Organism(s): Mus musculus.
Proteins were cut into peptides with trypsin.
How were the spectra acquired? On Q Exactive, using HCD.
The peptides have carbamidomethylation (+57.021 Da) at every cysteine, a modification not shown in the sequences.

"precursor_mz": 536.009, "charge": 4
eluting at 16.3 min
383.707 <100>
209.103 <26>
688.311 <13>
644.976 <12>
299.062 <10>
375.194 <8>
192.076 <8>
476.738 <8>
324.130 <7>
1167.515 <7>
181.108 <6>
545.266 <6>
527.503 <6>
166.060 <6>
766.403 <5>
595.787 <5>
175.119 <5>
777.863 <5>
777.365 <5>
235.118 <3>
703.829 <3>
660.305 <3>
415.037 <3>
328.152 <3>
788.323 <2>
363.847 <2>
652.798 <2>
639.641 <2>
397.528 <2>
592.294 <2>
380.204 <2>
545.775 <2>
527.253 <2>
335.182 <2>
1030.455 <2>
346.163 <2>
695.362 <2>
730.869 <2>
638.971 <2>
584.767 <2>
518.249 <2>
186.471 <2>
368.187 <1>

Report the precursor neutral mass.
The m/z less the proton mass (1.00728), all multiplied by 4, is 2140.007 Da.

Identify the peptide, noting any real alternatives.
AHHK[+114.0429]FSETHADPHNSRR
Certainty: 99%

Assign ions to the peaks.
175.12 (y1) | 181.11 (a2) | 209.10 (b2) | 235.12 (int PH) | 324.13 (int HAD) | 328.15 (b3-H2O) | 335.18 (y5++) | 346.16 (b3) | 363.85 (y9+++) | 368.19 (b5++) | 375.19 (y6-NH3++) | 380.20 (int HK[+114.0429]) | 383.71 (y6++) | 397.53 (y10+++) | 476.74 (y8++) | 518.25 (y16++++) | 545.27 (y9++) | 592.29 (int PHNSR) | 595.79 (y10++) | 644.98 (y15+++) | 660.31 (y11++) | 688.31 (b11++) | 703.83 (y12++) | 766.40 (y6) | 777.37 (y13++) | 777.86 (y13++ 13C)